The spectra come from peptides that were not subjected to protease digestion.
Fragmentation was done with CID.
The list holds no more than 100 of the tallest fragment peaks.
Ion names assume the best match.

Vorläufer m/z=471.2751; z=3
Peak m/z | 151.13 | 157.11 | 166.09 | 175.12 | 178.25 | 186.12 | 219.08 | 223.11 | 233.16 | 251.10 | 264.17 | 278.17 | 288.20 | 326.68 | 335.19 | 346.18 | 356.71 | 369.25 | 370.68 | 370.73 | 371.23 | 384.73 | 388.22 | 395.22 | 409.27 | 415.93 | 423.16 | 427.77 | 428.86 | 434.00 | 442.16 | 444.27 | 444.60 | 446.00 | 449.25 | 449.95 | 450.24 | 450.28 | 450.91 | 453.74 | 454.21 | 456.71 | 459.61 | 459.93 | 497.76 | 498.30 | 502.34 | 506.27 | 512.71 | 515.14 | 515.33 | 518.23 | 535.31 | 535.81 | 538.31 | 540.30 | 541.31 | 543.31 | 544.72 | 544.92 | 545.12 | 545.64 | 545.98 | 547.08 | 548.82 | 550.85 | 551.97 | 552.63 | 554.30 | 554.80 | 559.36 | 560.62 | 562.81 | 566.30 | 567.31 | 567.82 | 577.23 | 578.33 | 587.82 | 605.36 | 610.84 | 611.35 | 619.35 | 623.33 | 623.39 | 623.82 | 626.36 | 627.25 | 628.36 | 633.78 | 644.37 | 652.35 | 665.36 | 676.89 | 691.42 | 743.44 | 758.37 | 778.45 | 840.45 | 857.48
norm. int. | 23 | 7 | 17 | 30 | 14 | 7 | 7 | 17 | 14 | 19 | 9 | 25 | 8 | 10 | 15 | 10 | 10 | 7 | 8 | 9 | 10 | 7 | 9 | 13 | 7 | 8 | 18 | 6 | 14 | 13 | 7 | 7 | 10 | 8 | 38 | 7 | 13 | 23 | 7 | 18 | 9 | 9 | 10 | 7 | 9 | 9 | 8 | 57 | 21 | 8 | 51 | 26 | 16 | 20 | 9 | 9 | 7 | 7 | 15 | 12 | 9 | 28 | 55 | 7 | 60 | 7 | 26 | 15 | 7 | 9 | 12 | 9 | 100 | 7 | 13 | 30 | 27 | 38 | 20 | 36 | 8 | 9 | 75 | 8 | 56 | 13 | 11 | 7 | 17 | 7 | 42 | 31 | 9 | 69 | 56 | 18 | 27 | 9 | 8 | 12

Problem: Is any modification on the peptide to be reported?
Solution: No, nothing to report.

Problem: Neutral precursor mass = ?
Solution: 1410.803 Da [(m/z − 1.00728) × 3].

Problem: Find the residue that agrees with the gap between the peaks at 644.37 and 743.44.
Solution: Difference 99.07, in line with valine (V) (residue mass 99.07).

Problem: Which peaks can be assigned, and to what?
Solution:
b2++: 157.11
y1: 175.12
b4++: 278.17
y2: 288.20
b5-NH3++: 326.68
b5++: 335.19
b6++: 384.73
b3-NH3: 409.27
b7++: 449.25
b8-NH3++: 497.76
y4-NH3: 498.30
b8++: 506.27
y4: 515.33
b4-NH3: 538.31
b9-NH3++: 554.30
b9-NH3++ M+1: 554.80
b9++: 562.81
b10-NH3++: 610.84
b10-NH3++ M+1: 611.35
b10++: 619.35
y5-H2O: 626.36
y10++: 628.36
y5: 644.37
b5-NH3: 652.35
y6: 743.44
y7: 857.48

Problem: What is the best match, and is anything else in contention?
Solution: RRLENVENLLR
Est. probability: 99%
Next best: nothing close

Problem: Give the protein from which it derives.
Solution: Zinc finger protein 212 (ZNF212, Q9UDV6), residues 109 to 119; number of other genes with the same peptide: 2.

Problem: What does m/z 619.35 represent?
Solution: m/z 619.35 = b10++; the first 10 residues (RRLENVENLL), charge 2+.